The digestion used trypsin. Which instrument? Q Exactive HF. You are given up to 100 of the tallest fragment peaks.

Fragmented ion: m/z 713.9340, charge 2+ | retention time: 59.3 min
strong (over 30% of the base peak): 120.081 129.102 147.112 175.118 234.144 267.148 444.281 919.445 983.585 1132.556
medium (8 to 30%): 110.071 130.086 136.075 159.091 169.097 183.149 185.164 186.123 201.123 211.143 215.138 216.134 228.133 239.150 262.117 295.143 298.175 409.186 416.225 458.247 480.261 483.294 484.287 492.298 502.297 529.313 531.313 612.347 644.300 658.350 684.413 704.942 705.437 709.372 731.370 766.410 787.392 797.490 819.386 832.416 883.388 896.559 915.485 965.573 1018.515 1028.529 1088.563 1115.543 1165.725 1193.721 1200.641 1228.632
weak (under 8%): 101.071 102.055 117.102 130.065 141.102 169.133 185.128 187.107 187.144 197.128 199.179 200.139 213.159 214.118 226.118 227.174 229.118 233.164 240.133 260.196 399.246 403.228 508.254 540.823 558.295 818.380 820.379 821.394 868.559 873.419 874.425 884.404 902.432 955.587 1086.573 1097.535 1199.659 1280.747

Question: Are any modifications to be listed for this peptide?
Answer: The answer is no.

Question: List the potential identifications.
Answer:
1) VRVESLLVSPISK, confident

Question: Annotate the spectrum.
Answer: y1 147.112, y2 234.144, y4 444.281, y5 531.313, b4 484.287, b7 797.490, b7++ 399.246, b8 896.559, b9 983.585, b9++ 492.298, b10++ 540.823, b11 1193.721, b12 1280.747, y1-H2O 129.102, y1-NH3 130.086, y2-H2O 216.134, b2-NH3 239.150, b9-H2O 965.573, b9-H2O++ 483.294, a8 868.559, a9 955.587, a11 1165.725, int SPI 298.175, immonium E 102.055

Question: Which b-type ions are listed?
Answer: b4, b7, b8, b9, b10, b11 and b12.

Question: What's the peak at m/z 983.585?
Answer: mz=983.585; ion=b9; description=the first 9 residues (VRVESLLVS), charge 1+

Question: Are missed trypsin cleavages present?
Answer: Number missed: 1, directly after R2.

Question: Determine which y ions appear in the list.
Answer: y1, y2, y4 and y5.